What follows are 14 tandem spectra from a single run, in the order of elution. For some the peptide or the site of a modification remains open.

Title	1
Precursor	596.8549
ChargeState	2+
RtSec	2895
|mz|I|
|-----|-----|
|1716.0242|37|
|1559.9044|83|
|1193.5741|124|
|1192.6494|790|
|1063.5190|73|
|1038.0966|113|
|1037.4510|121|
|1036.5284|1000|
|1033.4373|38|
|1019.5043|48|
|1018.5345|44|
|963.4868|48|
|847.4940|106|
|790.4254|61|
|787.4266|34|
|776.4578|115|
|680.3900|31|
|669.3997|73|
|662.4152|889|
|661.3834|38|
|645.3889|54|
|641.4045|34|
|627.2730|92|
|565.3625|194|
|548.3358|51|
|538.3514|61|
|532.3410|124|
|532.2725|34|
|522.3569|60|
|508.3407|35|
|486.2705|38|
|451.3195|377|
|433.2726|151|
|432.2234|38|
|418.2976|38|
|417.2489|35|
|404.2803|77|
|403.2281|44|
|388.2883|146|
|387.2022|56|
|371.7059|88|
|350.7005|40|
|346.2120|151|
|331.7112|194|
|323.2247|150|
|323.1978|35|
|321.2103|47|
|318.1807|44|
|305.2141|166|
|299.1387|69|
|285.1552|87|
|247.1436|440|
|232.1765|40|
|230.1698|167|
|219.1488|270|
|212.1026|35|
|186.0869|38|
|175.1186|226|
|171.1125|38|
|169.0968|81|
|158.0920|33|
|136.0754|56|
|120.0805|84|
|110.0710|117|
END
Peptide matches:
- VFVANPNK[TMTpro]	0.99
Calculated monoisotopic mass: 1191.6936 Da
Error: +1.3 ppm
Cleavages seen: 6 of 7
Ions assigned: 662.4152 is y3; 247.1436 is b2; 451.3195 is y1; 219.1488 is a2; 565.3625 is y2; 305.2141 is whole tag; 346.2120 is b3; 776.4578 is y4; 847.4940 is y5; 285.1552 is internal VAN; 120.0805 is imm. F; 645.3889 is y3-NH3; 548.3358 is y2-NH3; 318.1807 is internal FVA; 432.2234 is internal FVAN; 417.2489 is b4

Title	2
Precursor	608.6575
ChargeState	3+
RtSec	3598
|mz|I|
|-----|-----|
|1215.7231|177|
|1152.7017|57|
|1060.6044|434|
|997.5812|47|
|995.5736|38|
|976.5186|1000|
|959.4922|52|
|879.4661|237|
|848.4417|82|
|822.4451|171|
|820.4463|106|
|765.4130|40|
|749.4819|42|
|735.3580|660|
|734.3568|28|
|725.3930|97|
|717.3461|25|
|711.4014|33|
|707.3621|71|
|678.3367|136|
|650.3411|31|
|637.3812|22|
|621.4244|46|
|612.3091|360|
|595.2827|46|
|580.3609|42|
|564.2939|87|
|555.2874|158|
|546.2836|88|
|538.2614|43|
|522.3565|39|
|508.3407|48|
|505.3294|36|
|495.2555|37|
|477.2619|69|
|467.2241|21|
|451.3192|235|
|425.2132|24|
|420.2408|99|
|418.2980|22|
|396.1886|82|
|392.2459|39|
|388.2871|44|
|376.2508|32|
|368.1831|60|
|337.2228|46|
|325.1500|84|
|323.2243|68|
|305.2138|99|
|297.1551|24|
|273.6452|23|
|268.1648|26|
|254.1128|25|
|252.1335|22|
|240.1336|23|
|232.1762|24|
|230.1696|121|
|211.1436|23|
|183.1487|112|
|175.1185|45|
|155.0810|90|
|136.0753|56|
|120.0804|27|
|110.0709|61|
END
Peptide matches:
- [TMTpro]-DGSNGIPGPIGP[Oxidation]P[Oxidation]GPR	0.65
- [TMTpro]-DGSNGIPGPIGPP[Oxidation]GP[Oxidation]R	0.05
- something else	0.30
The doubt is over which residue is modified.
Ions assigned for the leading candidate: 976.5186 is y10; 735.3580 is b5; 612.3091 is y6; 879.4661 is y9; 822.4451 is y8; 555.2874 is y5; 678.3367 is b4; 183.1487 is internal IP-CO; 820.4463 is a6; 305.2138 is whole tag; 420.2408 is b1; 725.3930 is y7; 155.0810 is internal PG; 546.2836 is b3-H2O; 564.2939 is b3; 848.4417 is b6; 707.3621 is a5; 477.2619 is b2; 959.4922 is y10-NH3; 595.2827 is y6-NH3; 175.1185 is y1; 538.2614 is y5-NH3; 392.2459 is a1; 650.3411 is a4; 268.1648 is internal GIP; 717.3461 is b5-H2O; 425.2132 is y4-NH3; 211.1436 is internal IP; 252.1335 is internal PGP

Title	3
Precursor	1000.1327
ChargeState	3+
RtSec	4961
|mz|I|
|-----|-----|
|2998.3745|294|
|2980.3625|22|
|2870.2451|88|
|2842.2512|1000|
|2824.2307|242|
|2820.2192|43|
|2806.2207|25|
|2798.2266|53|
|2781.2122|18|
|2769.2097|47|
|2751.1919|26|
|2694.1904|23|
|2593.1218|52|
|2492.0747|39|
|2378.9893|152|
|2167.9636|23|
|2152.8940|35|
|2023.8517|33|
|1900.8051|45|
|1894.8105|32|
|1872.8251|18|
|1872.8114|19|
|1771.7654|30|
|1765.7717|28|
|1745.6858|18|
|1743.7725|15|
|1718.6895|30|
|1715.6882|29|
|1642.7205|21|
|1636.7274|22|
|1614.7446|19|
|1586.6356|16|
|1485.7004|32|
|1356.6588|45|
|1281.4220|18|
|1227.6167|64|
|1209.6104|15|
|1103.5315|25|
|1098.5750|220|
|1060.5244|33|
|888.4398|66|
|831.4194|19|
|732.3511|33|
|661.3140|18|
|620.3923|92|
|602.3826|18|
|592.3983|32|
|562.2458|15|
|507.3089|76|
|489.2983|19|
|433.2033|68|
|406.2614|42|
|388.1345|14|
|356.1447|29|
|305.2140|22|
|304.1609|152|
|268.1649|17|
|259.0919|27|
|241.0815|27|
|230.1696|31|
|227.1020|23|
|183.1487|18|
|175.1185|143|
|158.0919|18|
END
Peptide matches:
- [TMTpro]-TTIPEEEEEEEEEPIGVAVEEER, carrying a sodium ion in place of a proton (+21.982 Da) at an undetermined site	0.90
Ions assigned: 2998.3745 is precursor; 1098.5750 is y10; 2378.9893 is y20; 304.1609 is y2; 175.1185 is y1; 620.3923 is b3; 507.3089 is b2; 433.2033 is y3; 888.4398 is y8; 1227.6167 is y11; 2593.1218 is y22; 1900.8051 is b13; 1356.6588 is y12; 406.2614 is b1; 2492.0747 is y21; 2152.8940 is y18; 732.3511 is y6; 2023.8517 is y17; 1894.8105 is y16; 1485.7004 is y13; 592.3983 is a3; 1771.7654 is b12; 356.1447 is internal PEE; 1765.7717 is y15; 259.0919 is internal EE; 241.0815 is internal EE-H2O; 2167.9636 is b16; 227.1020 is internal PE; 305.2140 is whole tag; 1636.7274 is y14; 1642.7205 is b11; 831.4194 is y7; 1872.8114 is a13; 489.2983 is b2-H2O; 602.3826 is b3-H2O; 158.0919 is y1-NH3; 661.3140 is y5; 268.1649 is internal PIG; 1743.7725 is a12; 562.2458 is y4; 1209.6104 is y11-H2O; 388.1345 is internal EEE

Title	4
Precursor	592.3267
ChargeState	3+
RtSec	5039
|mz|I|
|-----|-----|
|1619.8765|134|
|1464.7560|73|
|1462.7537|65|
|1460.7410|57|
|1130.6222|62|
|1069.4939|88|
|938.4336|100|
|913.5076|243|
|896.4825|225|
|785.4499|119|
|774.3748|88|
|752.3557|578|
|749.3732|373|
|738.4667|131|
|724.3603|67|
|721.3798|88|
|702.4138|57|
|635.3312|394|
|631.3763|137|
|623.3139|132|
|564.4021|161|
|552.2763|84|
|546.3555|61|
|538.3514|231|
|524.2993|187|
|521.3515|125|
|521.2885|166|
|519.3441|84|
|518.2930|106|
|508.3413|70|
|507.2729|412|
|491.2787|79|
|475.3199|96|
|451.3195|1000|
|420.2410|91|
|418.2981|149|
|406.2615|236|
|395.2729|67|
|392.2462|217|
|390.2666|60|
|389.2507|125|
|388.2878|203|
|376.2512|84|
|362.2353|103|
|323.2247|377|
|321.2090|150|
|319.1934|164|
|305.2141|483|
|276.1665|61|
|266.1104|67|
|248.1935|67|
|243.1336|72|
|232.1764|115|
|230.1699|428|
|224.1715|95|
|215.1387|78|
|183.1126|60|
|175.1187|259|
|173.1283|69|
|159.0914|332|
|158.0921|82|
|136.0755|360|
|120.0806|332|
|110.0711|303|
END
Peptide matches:
- [TMTpro]-SDQNLQT[Dehydrated]ALELTR	0.90
Calculated monoisotopic mass: 1773.9546 Da
Error: +2.1 ppm
Cleavages seen: 12 of 12
Ions assigned: 305.2141 is whole tag; 507.2729 is b2; 635.3312 is b3; 749.3732 is b4; 175.1187 is y1; 913.5076 is y8; 896.4825 is y8-NH3; 392.2462 is b1; 631.3763 is y5; 389.2507 is y3; 785.4499 is y7; 518.2930 is y4; 721.3798 is a4; 158.0921 is y1-NH3; 276.1665 is y2; 702.4138 is y6

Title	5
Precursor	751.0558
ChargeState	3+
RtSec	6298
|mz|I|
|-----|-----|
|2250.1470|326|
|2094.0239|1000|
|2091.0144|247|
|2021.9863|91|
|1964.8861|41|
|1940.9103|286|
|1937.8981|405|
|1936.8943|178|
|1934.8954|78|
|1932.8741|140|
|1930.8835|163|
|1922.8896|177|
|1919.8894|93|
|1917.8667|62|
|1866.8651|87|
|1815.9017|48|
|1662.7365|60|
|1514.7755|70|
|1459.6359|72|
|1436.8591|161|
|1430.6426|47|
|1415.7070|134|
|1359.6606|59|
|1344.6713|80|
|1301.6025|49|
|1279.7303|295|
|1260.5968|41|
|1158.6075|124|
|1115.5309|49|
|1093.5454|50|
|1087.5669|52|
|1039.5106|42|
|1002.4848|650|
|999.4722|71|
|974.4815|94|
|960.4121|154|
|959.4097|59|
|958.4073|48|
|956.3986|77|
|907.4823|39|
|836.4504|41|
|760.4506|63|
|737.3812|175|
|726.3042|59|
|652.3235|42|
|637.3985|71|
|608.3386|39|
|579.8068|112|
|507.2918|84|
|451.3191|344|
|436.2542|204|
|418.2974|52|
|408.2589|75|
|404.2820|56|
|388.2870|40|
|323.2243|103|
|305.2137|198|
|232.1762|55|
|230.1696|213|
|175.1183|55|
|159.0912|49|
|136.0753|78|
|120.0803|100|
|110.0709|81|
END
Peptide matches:
- [TMTpro]-MATEVAADALGEEWK[TMTpro] plus a sodium ion in place of a proton (+21.982 Da), site not determined	0.90
Ions assigned: 451.3191 is y1; 436.2542 is b1; 305.2137 is whole tag; 737.3812 is b4; 1415.7070 is y10; 1158.6075 is y7; 579.8068 is y7++; 974.4815 is y5; 507.2918 is b2; 1344.6713 is y9; 408.2589 is a1; 637.3985 is y2; 1514.7755 is y11; 1087.5669 is y6; 1093.5454 is b8; 159.0912 is imm. W; 1815.9017 is y14; 836.4504 is b5; 907.4823 is b6; 608.3386 is b3

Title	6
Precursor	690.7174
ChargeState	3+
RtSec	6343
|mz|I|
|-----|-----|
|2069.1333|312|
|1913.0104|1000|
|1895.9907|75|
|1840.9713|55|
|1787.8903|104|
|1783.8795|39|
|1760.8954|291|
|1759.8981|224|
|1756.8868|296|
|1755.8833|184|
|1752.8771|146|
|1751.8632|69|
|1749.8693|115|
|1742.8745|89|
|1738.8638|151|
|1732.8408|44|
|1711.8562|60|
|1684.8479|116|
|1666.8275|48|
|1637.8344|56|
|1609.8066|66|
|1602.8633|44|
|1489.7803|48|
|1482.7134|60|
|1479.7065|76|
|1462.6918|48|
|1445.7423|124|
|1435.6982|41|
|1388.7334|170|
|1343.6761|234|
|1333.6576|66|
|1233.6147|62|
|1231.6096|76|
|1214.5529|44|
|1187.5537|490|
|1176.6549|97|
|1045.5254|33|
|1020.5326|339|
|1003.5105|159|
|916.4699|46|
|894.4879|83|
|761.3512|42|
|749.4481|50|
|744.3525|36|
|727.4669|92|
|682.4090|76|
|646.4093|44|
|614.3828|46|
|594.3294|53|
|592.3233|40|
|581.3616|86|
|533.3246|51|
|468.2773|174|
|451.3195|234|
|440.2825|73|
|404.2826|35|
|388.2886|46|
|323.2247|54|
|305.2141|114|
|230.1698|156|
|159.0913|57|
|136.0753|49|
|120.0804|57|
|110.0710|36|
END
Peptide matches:
- [TMTpro]-YITPDQLADLYK[TMTpro] and a sodium ion in place of a proton (+21.982 Da), position not fixed by the fragments	0.90
Ions assigned: 1343.6761 is b9; 451.3195 is y1; 468.2773 is b1; 1388.7334 is y9; 305.2141 is whole tag; 1176.6549 is y7; 727.4669 is y3; 581.3616 is b2; 894.4879 is b5; 682.4090 is b3; 440.2825 is a1; 136.0753 is imm. Y; 1489.7803 is y10; 614.3828 is y2; 1602.8633 is y11

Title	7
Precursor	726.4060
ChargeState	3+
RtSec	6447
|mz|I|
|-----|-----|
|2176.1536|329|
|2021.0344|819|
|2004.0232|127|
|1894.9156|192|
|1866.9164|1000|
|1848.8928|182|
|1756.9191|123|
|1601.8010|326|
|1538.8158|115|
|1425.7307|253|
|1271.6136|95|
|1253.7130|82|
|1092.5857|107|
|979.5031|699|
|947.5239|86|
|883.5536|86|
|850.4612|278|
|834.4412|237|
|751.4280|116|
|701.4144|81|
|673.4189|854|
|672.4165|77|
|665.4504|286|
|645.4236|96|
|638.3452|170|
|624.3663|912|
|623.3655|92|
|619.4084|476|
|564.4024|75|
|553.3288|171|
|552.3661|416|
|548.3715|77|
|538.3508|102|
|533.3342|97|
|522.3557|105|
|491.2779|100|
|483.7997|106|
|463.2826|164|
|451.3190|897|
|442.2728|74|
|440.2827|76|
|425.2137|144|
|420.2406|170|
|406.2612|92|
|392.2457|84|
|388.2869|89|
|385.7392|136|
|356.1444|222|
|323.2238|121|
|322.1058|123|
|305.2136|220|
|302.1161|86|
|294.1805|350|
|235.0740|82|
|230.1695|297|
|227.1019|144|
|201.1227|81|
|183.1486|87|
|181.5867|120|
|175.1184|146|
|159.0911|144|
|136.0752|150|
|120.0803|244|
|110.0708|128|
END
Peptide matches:
- [TMTpro]-TFAPEEISAM[Dioxidation]VLTK[TMTpro]	0.85
- something else	0.15
Calculated monoisotopic mass: 2176.1947 Da
Error: +0.7 ppm
Cleavages seen: 9 of 13
Ions assigned: 624.3663 is b3; 451.3190 is y1; 979.5031 is b6; 552.3661 is y2; 665.4504 is y3; 850.4612 is b5; 120.0803 is imm. F; 356.1444 is internal PEE; 305.2136 is whole tag; 553.3288 is b2; 322.1058 is internal SAM[Dioxidation]; 1092.5857 is b7; 491.2779 is y6-NH3++; 406.2612 is b1

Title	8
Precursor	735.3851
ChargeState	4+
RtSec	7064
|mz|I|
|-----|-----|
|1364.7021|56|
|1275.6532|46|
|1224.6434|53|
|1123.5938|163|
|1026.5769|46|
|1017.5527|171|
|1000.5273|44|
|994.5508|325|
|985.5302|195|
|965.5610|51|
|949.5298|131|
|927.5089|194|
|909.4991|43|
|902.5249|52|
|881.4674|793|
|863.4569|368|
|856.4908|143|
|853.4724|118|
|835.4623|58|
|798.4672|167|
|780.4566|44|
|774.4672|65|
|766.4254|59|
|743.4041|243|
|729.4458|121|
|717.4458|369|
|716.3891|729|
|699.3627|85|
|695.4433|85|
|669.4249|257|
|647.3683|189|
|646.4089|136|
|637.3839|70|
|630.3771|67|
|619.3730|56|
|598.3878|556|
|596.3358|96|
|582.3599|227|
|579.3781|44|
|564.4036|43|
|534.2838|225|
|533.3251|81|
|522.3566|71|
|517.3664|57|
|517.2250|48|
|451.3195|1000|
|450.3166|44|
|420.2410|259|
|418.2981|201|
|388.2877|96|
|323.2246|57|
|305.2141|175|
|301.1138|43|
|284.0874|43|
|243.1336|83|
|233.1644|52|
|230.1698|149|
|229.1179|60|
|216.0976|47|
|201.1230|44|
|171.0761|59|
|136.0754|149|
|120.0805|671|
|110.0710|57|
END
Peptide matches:
- [TMTpro]-N[Deamidated]NLSFIETSALDSTNVEEAFK[TMTpro]	0.95
Calculated monoisotopic mass: 2937.5104 Da
Error: +0.3 ppm
Cleavages seen: 13 of 20
Ions assigned: 451.3195 is y1; 881.4674 is b5; 716.3891 is b4-H2O; 120.0805 is imm. F; 598.3878 is y2; 863.4569 is b5-H2O; 994.5508 is b6; 420.2410 is b1; 669.4249 is y3; 534.2838 is b2; 927.5089 is y5; 647.3683 is b3; 305.2141 is whole tag; 798.4672 is y4; 1123.5938 is b7; 853.4724 is a5; 243.1336 is internal IE; 229.1179 is internal LD; 1364.7021 is b10-H2O; 619.3730 is a3; 1224.6434 is b8; 216.0976 is internal TN; 1026.5769 is y6; 201.1230 is internal LS; 780.4566 is y4-H2O; 909.4991 is y5-H2O

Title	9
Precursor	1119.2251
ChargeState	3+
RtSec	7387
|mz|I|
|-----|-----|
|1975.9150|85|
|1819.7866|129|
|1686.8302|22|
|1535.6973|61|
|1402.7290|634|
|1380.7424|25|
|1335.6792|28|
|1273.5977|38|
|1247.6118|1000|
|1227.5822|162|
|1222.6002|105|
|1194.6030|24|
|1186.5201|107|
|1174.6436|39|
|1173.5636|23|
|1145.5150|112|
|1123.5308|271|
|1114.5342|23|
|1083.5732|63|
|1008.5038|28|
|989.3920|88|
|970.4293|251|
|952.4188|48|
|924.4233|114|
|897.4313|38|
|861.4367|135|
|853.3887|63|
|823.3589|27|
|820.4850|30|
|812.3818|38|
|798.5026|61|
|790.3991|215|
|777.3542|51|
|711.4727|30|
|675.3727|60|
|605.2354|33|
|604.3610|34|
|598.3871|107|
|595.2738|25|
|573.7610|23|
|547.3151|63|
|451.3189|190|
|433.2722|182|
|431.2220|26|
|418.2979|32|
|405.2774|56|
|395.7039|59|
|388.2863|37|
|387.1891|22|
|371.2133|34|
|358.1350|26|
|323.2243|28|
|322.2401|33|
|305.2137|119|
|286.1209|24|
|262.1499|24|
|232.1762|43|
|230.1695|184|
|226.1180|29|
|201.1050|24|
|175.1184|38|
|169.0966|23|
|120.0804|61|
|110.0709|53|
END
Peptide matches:
- [TMTpro]-QNQDAFDVIITDSSDPMGPAESLFK[TMTpro], carrying a sodium ion in place of a proton (+21.982 Da) at an undetermined site	0.90
Ions assigned: 1402.7290 is y10; 1123.5308 is b7; 790.3991 is b4; 451.3189 is y1; 433.2722 is b1; 861.4367 is b5; 305.2137 is whole tag; 598.3871 is y2; 1222.6002 is b8; 547.3151 is b2; 798.5026 is y4; 120.0804 is imm. F; 675.3727 is b3; 405.2774 is a1; 1174.6436 is y8; 605.2354 is internal PMGPAE[Cation:Na]; 711.4727 is y3; 226.1180 is internal GPA; 1335.6792 is b9; 1008.5038 is b6; 358.1350 is internal NQD; 286.1209 is internal PMG; 1194.6030 is a8

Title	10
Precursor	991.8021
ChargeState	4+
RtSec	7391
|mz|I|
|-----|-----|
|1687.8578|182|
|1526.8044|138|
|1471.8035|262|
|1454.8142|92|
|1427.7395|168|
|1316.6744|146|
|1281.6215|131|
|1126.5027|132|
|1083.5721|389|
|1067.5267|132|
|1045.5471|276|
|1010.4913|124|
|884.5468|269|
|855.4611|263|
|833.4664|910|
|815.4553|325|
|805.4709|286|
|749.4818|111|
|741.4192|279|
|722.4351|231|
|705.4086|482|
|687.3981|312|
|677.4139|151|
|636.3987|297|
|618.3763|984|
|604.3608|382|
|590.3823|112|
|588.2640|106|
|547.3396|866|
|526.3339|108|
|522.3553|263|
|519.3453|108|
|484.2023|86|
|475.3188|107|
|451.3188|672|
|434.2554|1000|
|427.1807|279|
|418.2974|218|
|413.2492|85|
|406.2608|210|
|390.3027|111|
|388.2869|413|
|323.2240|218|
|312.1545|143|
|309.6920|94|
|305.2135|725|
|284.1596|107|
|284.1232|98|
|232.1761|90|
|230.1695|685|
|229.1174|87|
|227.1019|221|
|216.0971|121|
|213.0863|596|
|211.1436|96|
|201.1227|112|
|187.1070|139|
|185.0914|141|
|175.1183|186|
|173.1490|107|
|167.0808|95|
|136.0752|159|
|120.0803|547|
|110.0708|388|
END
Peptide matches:
- [TMTpro]-ELASQPDVDGFLVGGASLK[TMTpro]PEFVDIINAK[TMTpro] with a sodium ion in place of a proton (+21.982 Da); the site is not settled	0.40
- something else	0.60
Ions assigned: 434.2554 is b1; 618.3763 is b3; 833.4664 is b5; 547.3396 is b2; 305.2135 is whole tag; 451.3188 is y1; 213.0863 is internal PD; 120.0803 is imm. F; 705.4086 is b4; 815.4553 is b5-H2O; 687.3981 is b4-H2O; 636.3987 is y3; 805.4709 is a5; 427.1807 is internal PDVD; 1045.5471 is b7; 522.3553 is y2; 1471.8035 is y10; 227.1019 is internal PE; 406.2608 is a1; 677.4139 is a4; 312.1545 is internal PDV; 185.0914 is internal PD-CO; 216.0971 is internal SQ; 590.3823 is a3; 201.1227 is internal SL; 749.4818 is y4; 519.3453 is a2; 484.2023 is internal PDVDG

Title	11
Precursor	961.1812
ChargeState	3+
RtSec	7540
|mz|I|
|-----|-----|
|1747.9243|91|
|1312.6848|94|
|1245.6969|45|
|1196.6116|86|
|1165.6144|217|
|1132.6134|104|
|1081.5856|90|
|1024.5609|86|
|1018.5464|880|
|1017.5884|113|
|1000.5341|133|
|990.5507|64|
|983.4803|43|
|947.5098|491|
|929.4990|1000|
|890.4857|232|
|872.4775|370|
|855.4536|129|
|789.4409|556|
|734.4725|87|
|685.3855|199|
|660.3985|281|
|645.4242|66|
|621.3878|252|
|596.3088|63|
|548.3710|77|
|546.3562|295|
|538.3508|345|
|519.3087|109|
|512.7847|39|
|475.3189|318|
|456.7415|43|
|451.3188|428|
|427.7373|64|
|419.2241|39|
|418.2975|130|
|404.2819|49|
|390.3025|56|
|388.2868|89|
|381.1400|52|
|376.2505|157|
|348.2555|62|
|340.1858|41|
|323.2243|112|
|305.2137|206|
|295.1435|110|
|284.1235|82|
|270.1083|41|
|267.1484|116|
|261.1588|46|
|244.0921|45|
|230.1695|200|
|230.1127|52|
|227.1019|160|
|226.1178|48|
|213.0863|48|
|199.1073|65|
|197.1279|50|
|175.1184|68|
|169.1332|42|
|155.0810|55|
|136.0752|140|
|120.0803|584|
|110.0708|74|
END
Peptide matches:
- [TMTpro]-AVANETGAFFFLIN[Deamidated]GPEIM[Oxidation]SK[TMTpro]	0.98
Calculated monoisotopic mass: 2880.5229 Da
Error: -0.4 ppm
Cleavages seen: 16 of 20
Ions assigned: 929.4990 is b7-H2O; 1018.5464 is b8; 120.0803 is imm. F; 789.4409 is b5; 947.5098 is b7; 451.3188 is y1; 872.4775 is b6-H2O; 538.3508 is y2; 475.3189 is b2; 546.3562 is b3; 660.3985 is b4; 621.3878 is y3-CH4SO; 890.4857 is b6; 1165.6144 is b9; 305.2137 is whole tag; 685.3855 is y3; 227.1019 is internal PE; 376.2505 is b1; 1000.5341 is b8-H2O; 267.1484 is internal FF-CO; 1017.5884 is y7-CH4SO; 295.1435 is internal FF; 1132.6134 is y8-CH4SO; 1312.6848 is b10; 1081.5856 is y7; 734.4725 is y4-CH4SO; 1024.5609 is y6; 1196.6116 is y8; 284.1235 is internal GPE; 199.1073 is internal PE-CO; 990.5507 is a8; 348.2555 is a1; 155.0810 is internal GP; 230.1127 is internal TGA; 261.1588 is internal FL; 244.0921 is internal NE; 1245.6969 is y9-CH4SO; 340.1858 is internal PEI; 270.1083 is internal N[Deamidated]GP; 512.7847 is y6++

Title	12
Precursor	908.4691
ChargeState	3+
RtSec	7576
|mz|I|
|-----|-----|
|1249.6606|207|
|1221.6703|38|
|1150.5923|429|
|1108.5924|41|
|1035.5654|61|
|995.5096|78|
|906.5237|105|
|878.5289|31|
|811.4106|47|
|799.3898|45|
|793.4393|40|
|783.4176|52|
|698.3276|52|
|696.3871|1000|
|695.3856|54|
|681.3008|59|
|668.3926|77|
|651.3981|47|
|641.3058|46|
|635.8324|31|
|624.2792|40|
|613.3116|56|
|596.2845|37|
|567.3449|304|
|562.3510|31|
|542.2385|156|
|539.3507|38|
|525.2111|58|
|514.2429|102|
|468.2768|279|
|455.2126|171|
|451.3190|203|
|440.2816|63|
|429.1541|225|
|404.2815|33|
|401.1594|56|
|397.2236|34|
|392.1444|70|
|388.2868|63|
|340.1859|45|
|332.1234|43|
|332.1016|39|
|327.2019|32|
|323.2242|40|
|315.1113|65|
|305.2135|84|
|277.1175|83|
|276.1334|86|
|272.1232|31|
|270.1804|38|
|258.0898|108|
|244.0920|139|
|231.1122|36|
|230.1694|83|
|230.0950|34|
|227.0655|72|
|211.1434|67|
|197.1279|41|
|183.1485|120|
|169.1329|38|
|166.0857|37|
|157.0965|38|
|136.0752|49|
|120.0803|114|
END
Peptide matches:
- [TMTpro]-YVEPIEDVPC[Carbamidomethyl]GNIVGLVGVDQF	0.90
Calculated monoisotopic mass: 2722.3849 Da
Error: +0.2 ppm
Cleavages seen: 9 of 21
Specificity: one end was not made by the enzyme
Ions assigned: 696.3871 is b3; 1150.5923 is b7; 567.3449 is b2; 468.2768 is b1; 429.1541 is internal PC[Carbamidomethyl]GN; 1249.6606 is b8; 455.2126 is internal PIED; 542.2385 is internal PC[Carbamidomethyl]GNI; 244.0920 is internal DQ; 183.1485 is internal PI-CO; 120.0803 is imm. F; 258.0898 is internal PC[Carbamidomethyl]; 906.5237 is b5; 276.1334 is y2-H2O; 305.2135 is whole tag; 277.1175 is y2-NH3; 668.3926 is a3; 392.1444 is y3-NH3; 211.1434 is internal PI; 315.1113 is internal PC[Carbamidomethyl]G; 440.2816 is a1; 1035.5654 is b6; 136.0752 is imm. Y; 641.3058 is internal PC[Carbamidomethyl]GNIV; 340.1859 is internal EPI; 197.1279 is internal VP; 793.4393 is b4; 332.1016 is internal C[Carbamidomethyl]GN; 270.1804 is internal IVG; 539.3507 is a2; 1221.6703 is a8; 169.1329 is internal VP-CO; 157.0965 is internal VG; 166.0857 is y1; 230.0950 is internal PC[Carbamidomethyl]-CO; 327.2019 is internal NIV; 878.5289 is a5; 272.1232 is internal GVD

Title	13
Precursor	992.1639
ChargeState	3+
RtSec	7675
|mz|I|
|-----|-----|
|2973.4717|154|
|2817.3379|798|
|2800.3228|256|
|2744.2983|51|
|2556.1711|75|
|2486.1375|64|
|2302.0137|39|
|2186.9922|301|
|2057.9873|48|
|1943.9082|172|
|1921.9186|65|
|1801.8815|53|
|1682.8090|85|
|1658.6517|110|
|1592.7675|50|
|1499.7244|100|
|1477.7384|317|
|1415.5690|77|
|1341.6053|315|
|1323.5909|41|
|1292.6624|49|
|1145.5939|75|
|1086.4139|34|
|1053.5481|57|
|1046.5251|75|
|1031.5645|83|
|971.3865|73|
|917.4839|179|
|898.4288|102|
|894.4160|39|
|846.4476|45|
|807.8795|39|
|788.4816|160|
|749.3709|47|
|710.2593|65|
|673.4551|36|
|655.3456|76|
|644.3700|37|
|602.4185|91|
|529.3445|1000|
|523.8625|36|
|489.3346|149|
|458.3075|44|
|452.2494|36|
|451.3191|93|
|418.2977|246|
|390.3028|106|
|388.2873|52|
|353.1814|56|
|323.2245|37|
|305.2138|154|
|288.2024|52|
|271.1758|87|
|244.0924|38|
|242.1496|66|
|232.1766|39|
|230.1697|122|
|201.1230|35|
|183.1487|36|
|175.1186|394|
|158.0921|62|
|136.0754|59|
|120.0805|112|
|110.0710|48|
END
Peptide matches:
- [TMTpro]-LALADAGDTVEDANFVEAMADAGILR and a sodium ion in place of a proton (+21.982 Da), position not fixed by the fragments	0.90
Ions assigned: 529.3445 is y5; 175.1186 is y1; 1477.7384 is y14; 2186.9922 is y21; 418.2977 is b1; 917.4839 is y9; 1943.9082 is y18; 788.4816 is b5; 305.2138 is whole tag; 489.3346 is b2; 120.0805 is imm. F; 390.3028 is a1; 602.4185 is b3; 271.1758 is y2-NH3; 1682.8090 is b14; 1031.5645 is b8; 1046.5251 is y10; 2556.1711 is b23-H2O; 1145.5939 is y11; 242.1496 is internal AGI; 2486.1375 is y24; 158.0921 is y1-NH3; 288.2024 is y2; 1592.7675 is y15; 1292.6624 is y12; 2057.9873 is b17; 846.4476 is y8; 458.3075 is y4; 2302.0137 is y22; 244.0924 is internal DAG; 644.3700 is y6; 673.4551 is b4; 201.1230 is internal TV

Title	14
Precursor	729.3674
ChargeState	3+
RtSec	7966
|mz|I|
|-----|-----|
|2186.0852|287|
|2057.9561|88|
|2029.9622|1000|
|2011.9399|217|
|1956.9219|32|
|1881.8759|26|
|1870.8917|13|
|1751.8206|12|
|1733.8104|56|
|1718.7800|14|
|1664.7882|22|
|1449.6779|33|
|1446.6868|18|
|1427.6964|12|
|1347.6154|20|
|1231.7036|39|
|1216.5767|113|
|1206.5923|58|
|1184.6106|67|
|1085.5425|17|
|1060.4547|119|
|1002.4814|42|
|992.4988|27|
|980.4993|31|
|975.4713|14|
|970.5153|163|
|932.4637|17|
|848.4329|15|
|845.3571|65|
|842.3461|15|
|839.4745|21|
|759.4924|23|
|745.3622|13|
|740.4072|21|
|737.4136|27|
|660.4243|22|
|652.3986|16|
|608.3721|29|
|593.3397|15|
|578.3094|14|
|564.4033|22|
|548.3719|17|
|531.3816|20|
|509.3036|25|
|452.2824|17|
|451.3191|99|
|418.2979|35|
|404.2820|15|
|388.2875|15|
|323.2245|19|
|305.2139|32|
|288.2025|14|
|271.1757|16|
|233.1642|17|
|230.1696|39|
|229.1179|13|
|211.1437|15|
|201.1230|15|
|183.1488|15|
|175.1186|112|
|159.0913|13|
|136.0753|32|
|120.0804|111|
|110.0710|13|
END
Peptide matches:
- [TMTpro]-FGVEQDVDMVFASFIR and a sodium ion in place of a proton (+21.982 Da), position not fixed by the fragments	0.90
Ions assigned: 2186.0852 is precursor; 970.5153 is y8; 1216.5767 is b8; 175.1186 is y1; 120.0804 is imm. F; 1184.6106 is y10; 1733.8104 is b13-H2O; 1002.4814 is b6; 1449.6779 is y12; 305.2139 is whole tag; 608.3721 is b3; 737.4136 is b4; 1881.8759 is b14-NH3; 509.3036 is b2; 1664.7882 is b12; 740.4072 is y6; 839.4745 is y7; 1347.6154 is b9; 1446.6868 is b10; 1085.5425 is y9; 452.2824 is b1; 271.1757 is y2-NH3; 593.3397 is y5; 288.2025 is y2; 1751.8206 is b13

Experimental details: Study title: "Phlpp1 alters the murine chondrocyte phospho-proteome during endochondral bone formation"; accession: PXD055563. In terms of species, the sample is from Mus musculus. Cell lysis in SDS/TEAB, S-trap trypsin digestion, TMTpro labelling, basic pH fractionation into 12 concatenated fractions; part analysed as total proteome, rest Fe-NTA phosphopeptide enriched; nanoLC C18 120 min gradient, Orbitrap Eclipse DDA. Sample conditions: material: chondrocytes; extract: total protein (unenriched); fraction: 09. The protease used was trypsin.